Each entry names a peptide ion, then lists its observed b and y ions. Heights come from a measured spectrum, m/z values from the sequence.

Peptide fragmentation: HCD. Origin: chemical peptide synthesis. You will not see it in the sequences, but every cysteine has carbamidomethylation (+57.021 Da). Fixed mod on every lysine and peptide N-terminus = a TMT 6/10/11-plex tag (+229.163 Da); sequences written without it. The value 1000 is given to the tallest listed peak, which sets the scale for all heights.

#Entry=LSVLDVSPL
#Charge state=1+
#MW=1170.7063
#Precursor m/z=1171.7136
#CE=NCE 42
856.534 = 20 [b6]
757.466 = 630 [b5]
642.439 = 140 [b4]
529.355 = 340 [b3]
430.286 = 1000 [b2]
343.254 = 590 [b1]
316.187 = 10 [y3]
229.155 = 90 [y2]

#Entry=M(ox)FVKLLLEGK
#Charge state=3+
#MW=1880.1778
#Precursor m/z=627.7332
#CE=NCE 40
1258.850 = 53 [y7]
901.592 = 408 [y6]
788.508 = 605 [y5]
752.997 = 395 [y9++]
724.951 = 26 [b8++]
679.463 = 237 [y8++]
675.424 = 934 [y4]
660.430 = 26 [b7++]
629.929 = 250 [y7++]
603.888 = 79 [b6++]
562.340 = 803 [y3]
547.346 = 92 [b5++]
524.274 = 53 [b2]
490.804 = 79 [b4++]
433.297 = 1000 [y2]
377.206 = 105 [b1]
376.276 = 224 [y1]

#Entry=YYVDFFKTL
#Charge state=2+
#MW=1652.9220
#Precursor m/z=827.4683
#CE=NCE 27
1261.703 = 260 [y8]
1098.640 = 190 [y7]
1064.529 = 100 [b6]
999.571 = 290 [y6]
917.461 = 100 [b5]
884.544 = 770 [y5]
770.392 = 1000 [b4]
761.921 = 550 [b8++]
737.476 = 130 [y4]
711.397 = 510 [b7++]
655.365 = 230 [b3]
590.407 = 130 [y3]
556.297 = 260 [b2]
393.234 = 460 [b1]

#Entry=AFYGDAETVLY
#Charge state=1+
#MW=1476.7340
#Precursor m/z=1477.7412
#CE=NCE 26
1296.667 = 990 [b10]
1183.583 = 1000 [b9]
1177.541 = 20 [y10]
1084.515 = 570 [b8]
1030.473 = 10 [y9]
983.467 = 490 [b7]
854.425 = 180 [b6]
783.387 = 610 [b5]
668.361 = 60 [b4]
611.339 = 140 [b3]
448.276 = 80 [b2]
301.207 = 50 [b1]

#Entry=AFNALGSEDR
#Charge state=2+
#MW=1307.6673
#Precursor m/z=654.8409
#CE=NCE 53
803.461 = 20 [b6]
747.363 = 20 [y7]
746.440 = 20 [b5]
676.326 = 10 [y6]
633.356 = 210 [b4]
563.242 = 30 [y5]
562.319 = 680 [b3]
506.221 = 20 [y4]
448.276 = 390 [b2]
431.207 = 20 [y8++]
419.188 = 30 [y3]
301.207 = 680 [b1]
290.146 = 300 [y2]
175.119 = 1000 [y1]

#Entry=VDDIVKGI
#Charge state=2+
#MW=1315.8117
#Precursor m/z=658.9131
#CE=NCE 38
988.588 = 280 [y7]
873.561 = 290 [y6]
771.445 = 320 [b5]
758.534 = 460 [y5]
672.377 = 320 [b4]
645.450 = 250 [y4]
593.366 = 220 [b7++]
564.855 = 450 [b6++]
559.292 = 1000 [b3]
546.381 = 380 [y3]
444.266 = 500 [b2]
437.284 = 70 [y6++]
329.239 = 280 [b1]
132.102 = 50 [y1]

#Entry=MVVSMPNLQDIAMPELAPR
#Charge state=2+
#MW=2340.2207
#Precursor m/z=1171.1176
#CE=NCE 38
1782.888 = 120 [y16]
1564.815 = 460 [y14]
1353.719 = 80 [y12]
1344.685 = 80 [b10]
1240.635 = 60 [y11]
1112.577 = 80 [y10]
997.550 = 640 [y9]
988.516 = 70 [b7]
884.466 = 160 [y8]
813.429 = 90 [y7]
777.420 = 410 [b5]
682.388 = 320 [y6]
646.380 = 840 [b4]
559.348 = 620 [b3]
460.279 = 1000 [b2]
456.293 = 270 [y4]
361.211 = 890 [b1]
343.209 = 80 [y3]
272.172 = 160 [y2]
175.119 = 70 [y1]

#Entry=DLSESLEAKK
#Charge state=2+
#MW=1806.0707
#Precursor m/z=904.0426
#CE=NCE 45
1133.729 = 80 [y6]
1074.552 = 80 [b8]
1046.697 = 40 [y5]
1003.515 = 210 [b7]
933.613 = 100 [y4]
874.472 = 110 [b6]
804.571 = 140 [y3]
761.388 = 270 [b5]
733.534 = 120 [y2]
674.356 = 280 [b4]
545.313 = 240 [b3]
458.281 = 270 [b2]
376.276 = 390 [y1]
345.197 = 1000 [b1]

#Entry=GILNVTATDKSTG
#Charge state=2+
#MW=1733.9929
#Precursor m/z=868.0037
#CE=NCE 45
1114.631 = 30 [b9]
1009.536 = 40 [y8]
999.604 = 20 [b8]
908.489 = 30 [y7]
898.556 = 30 [b7]
837.452 = 50 [y6]
827.519 = 90 [b6]
736.404 = 50 [y5]
726.471 = 130 [b5]
627.403 = 720 [b4]
621.377 = 280 [y4]
513.360 = 380 [b3]
400.276 = 750 [b2]
287.192 = 1000 [b1]

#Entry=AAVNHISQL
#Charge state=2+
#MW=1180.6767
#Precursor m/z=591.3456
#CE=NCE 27
922.531 = 60 [b7]
835.499 = 230 [b6]
722.415 = 260 [b5]
585.356 = 200 [b4]
525.798 = 610 [b8++]
471.313 = 30 [b3]
461.769 = 480 [b7++]
460.277 = 40 [y4]
418.253 = 680 [b6++]
361.711 = 1000 [b5++]
347.193 = 200 [y3]
260.160 = 100 [y2]
132.102 = 40 [y1]

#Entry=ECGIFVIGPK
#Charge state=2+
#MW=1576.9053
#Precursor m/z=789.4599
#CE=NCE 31
1219.707 = 40 [y9]
1105.591 = 100 [b8]
1059.676 = 50 [y8]
1048.570 = 290 [b7]
1002.655 = 20 [y7]
935.486 = 370 [b6]
889.571 = 190 [y6]
836.417 = 290 [b5]
742.502 = 160 [y5]
689.349 = 350 [b4]
643.434 = 410 [y4]
576.265 = 130 [b3]
530.350 = 1000 [y3]
519.243 = 110 [b2]
473.328 = 390 [y2]
376.276 = 120 [y1]
359.213 = 260 [b1]

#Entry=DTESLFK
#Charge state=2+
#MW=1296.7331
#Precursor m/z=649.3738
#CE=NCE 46
953.551 = 50 [y6]
922.472 = 40 [b6]
852.503 = 30 [y5]
775.404 = 240 [b5]
723.460 = 160 [y4]
662.319 = 930 [b4]
636.428 = 110 [y3]
575.287 = 860 [b3]
523.344 = 390 [y2]
446.245 = 350 [b2]
376.276 = 550 [y1]
345.197 = 1000 [b1]

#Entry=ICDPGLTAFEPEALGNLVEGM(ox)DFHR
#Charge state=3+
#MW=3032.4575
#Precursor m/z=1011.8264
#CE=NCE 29
1829.849 = 20 [y16]
1743.882 = 20 [b14]
1700.806 = 240 [y15]
1630.798 = 50 [b13]
1603.753 = 20 [y14]
1559.761 = 50 [b12]
1474.711 = 70 [y13]
1430.719 = 20 [b11]
1430.180 = 10 [b24++]
1403.674 = 140 [y12]
1333.666 = 1000 [b10]
1290.590 = 400 [y11]
1233.568 = 100 [y10]
1208.584 = 30 [y22++]
1204.623 = 300 [b9]
1119.525 = 100 [y9]
1057.555 = 500 [b8]
1006.441 = 310 [y8]
986.518 = 250 [b7]
915.428 = 10 [y16++]
907.373 = 300 [y7]
885.470 = 370 [b6]
850.907 = 250 [y15++]
778.330 = 230 [y6]
772.386 = 280 [b5]
737.859 = 40 [y13++]
721.309 = 20 [y5]
702.340 = 30 [y12++]
645.798 = 50 [y11++]
618.312 = 650 [b3]
574.273 = 60 [y4]
560.266 = 10 [y9++]
503.724 = 20 [y8++]
503.285 = 40 [b2]
459.246 = 170 [y3]
343.254 = 200 [b1]
312.178 = 60 [y2]
175.119 = 130 [y1]

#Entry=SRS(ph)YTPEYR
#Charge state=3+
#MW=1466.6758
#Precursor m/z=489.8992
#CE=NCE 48
828.389 = 20 [y6]
665.325 = 40 [y5]
564.278 = 340 [y4]
473.303 = 80 [b2]
467.225 = 140 [y3]
338.182 = 1000 [y2]
320.654 = 80 [b3++]
317.202 = 180 [b1]
282.642 = 90 [y4++]
237.155 = 500 [b2++]
175.119 = 800 [y1]